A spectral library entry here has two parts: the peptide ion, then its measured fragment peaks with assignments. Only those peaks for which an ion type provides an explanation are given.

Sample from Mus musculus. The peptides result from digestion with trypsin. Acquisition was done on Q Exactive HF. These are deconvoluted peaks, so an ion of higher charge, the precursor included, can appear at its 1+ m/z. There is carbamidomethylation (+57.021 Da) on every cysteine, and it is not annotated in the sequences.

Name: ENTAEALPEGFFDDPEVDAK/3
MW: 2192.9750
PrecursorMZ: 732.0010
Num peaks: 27
147.112 9 y1
199.108 9 internal-PE-CO
201.086 4 internal-AE
201.124 19 y2-NH3
216.098 7 a2
218.150 7 y2
227.103 24 internal-PE
244.093 3 b2
266.113 3 internal-PEG-H2O
284.124 20 internal-PEG
326.172 6 internal-PEV
327.129 7 b3-H2O
333.178 7 y3
398.167 9 b4-H2O
432.247 4 y4
441.199 10 internal-DPEV
598.247 8 b6-H2O
616.258 9 b6
658.341 100 y6
711.333 5 b7-H2O
712.317 8 b7-NH3
724.324 5 y13-H2O^2+
729.341 8 b7
773.365 6 y7
888.395 20 y8
1035.463 37 y9
1239.555 17 y11
Conf.: very high